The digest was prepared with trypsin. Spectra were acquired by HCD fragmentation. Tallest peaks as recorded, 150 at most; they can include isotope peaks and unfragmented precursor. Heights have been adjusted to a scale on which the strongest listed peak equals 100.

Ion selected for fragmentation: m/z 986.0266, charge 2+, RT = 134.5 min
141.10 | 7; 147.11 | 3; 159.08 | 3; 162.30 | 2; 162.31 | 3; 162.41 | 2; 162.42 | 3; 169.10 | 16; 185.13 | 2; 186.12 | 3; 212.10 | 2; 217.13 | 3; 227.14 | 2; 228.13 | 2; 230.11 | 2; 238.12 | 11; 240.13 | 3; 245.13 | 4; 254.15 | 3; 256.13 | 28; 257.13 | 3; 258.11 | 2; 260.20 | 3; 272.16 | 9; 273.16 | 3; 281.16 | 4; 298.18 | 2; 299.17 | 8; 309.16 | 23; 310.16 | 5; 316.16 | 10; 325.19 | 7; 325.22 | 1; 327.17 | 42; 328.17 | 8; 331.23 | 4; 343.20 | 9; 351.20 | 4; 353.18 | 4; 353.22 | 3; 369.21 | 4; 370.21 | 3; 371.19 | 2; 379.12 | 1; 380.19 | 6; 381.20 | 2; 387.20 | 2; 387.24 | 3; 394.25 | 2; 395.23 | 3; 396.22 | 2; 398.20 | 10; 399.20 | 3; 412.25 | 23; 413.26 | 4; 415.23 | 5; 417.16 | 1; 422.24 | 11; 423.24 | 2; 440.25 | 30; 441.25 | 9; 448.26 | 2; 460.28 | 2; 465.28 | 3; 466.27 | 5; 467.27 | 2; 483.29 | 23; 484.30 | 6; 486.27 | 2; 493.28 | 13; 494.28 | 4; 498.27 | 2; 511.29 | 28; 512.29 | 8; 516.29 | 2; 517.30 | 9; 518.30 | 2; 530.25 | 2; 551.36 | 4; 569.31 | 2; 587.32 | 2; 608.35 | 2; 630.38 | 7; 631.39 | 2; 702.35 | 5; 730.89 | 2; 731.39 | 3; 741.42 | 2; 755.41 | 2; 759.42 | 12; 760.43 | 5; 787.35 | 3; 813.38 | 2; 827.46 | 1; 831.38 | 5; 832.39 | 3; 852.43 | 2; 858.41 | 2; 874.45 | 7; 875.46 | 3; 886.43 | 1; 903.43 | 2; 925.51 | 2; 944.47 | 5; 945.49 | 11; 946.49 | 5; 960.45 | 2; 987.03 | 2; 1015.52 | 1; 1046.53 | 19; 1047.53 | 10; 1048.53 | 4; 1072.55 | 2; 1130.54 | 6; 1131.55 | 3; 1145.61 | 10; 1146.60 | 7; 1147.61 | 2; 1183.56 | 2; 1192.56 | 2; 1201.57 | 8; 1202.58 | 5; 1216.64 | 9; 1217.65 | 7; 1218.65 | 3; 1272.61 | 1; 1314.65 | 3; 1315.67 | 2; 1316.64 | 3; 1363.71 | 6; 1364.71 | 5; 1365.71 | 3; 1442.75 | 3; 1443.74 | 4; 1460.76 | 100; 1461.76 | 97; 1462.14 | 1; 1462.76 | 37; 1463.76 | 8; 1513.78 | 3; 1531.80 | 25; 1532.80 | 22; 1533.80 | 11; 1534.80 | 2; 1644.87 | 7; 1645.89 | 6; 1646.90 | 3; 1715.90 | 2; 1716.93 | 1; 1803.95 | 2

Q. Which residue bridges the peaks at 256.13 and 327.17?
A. The step is 71.04; alanine (A) has residue mass 71.04 and matches it.

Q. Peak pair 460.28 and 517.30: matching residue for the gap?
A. Here the gap is 57.02, a match for glycine (G) with its residue mass of 57.02.

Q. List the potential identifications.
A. PASALAPFAVTADELGEALK
Conf.: high, 99%

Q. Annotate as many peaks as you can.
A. a2 141.10; y1 147.11; int(AS) 159.08; b2 169.10; int(AL) 185.13; int(ASA-H2O) 212.10; int(PF-CO) 217.13; a3 228.13; int(ASA) 230.11; b3-H2O 238.12; int(PF) 245.13; int(SAL-H2O) 254.15; b3 256.13; b3 iso1 257.13; int(GEA) 258.11; y2 260.20; int(SAL) 272.16; a4 299.17; b4-H2O 309.16; b4-H2O iso1 310.16; int(APF) 316.16; b4 327.17; b4 iso1 328.17; y3 331.23; int(ASAL) 343.20; int(ALAP) 353.22; int(LGEA) 371.19; int(APFA) 387.20; a5 412.25; a5 iso1 413.26; int(PFAV) 415.23; int(TADE) 417.16; b5-H2O 422.24; b5-H2O iso1 423.24; b5 440.25; b5 iso1 441.25; y4 460.28; a6 483.29; a6 iso1 484.30; b6-H2O 493.28; b6-H2O iso1 494.28; b6 511.29; b6 iso1 512.29; y5 517.30; y5 iso1 518.30; int(PFAVTA) 587.32; y6 630.38; y6 iso1 631.39; y14++ 730.89; y14++ iso1 731.39; y7-H2O 741.42; b8 755.41; y7 759.42; y7 iso1 760.43; y8 874.45; y8 iso1 875.46; b10 925.51; y9 945.49; y9 iso1 946.49; y10 1046.53; y10 iso1 1047.53; y10 iso2 1048.53; y11 1145.61; y11 iso1 1146.60; y11 iso2 1147.61; y12 1216.64; y12 iso1 1217.65; y12 iso2 1218.65; y13 1363.71; y13 iso1 1364.71; y13 iso2 1365.71; y14-H2O 1442.75; y14-NH3 1443.74; y14 1460.76; y14 iso1 1461.76; y14 iso2 1462.76; y14 iso3 1463.76; y15-H2O 1513.78; y15 1531.80; y15 iso1 1532.80; y15 iso2 1533.80; y15 iso3 1534.80; y16 1644.87

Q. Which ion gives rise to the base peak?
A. m/z 1460.76 is labelled y14, which refers to the last 14 residues (PFAVTADELGEALK), charge 1+.

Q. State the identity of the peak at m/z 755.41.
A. Identity of m/z 755.41: b8 - the first 8 residues (PASALAPF), charge 1+.

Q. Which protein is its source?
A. 2-keto-4-pentenoate hydratase (B9G79_16850, A0A1Z3NCE4, Bdellovibrio bacteriovorus), residues 194 to 213.

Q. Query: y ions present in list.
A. y1, y2, y3, y4, y5, y6, y7, y8, y9, y10, y11, y12, y13, y14, y15 and y16.